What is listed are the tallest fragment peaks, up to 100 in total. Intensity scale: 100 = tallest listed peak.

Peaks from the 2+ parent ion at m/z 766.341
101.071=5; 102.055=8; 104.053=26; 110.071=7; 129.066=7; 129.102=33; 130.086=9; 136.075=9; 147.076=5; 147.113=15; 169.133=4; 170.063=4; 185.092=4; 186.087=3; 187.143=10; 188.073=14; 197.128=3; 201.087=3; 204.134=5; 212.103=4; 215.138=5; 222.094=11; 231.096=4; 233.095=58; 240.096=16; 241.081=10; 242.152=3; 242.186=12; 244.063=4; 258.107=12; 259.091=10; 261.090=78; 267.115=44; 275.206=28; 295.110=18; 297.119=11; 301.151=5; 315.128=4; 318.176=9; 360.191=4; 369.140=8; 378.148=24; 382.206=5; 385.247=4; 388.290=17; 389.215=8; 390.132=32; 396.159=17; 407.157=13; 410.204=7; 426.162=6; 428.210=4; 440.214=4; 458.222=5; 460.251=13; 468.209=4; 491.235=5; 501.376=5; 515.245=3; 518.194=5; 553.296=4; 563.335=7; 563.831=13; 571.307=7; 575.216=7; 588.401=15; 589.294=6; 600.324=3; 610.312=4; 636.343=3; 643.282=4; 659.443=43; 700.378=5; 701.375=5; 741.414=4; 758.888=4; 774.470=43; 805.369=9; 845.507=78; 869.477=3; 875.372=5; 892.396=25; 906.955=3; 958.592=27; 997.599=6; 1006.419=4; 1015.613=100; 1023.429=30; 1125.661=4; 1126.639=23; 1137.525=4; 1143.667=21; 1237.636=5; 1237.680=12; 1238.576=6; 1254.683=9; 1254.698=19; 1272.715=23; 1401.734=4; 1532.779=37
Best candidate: MYTIMSSEEAANGK (almost certain, 99%)
Mods: none
Elemental formula: C63H102N16O24S2
Calculated mass: 1530.6694 Da
Intensity explained: 24%
Bond coverage: 11 of 13
Neutral mass: 1530.667 Da
Assignments:
y1 +K	147.113
y2 +G	204.134
y3 +N	318.176
y4 +A	389.215
y5 +A	460.251
y6 +E	589.294
y8 +SE	805.369
y9 +S	892.396
y10 +M	1023.429
b2 +MY	295.110
b3 +T	396.159
y1-H2O	129.102
y1-NH3	130.086
y3-NH3	301.151
y9-NH3	875.372
y10-NH3	1006.419
b3-H2O	378.148
b4-H2O	491.235
a2	267.115
Imm-E	102.055
Imm-M	104.053
Imm-Y	136.075

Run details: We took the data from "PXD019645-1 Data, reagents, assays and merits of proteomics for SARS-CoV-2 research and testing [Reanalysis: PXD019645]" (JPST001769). The proteins underwent trypsin digestion. These spectra were measured on Orbitrap Fusion Lumos.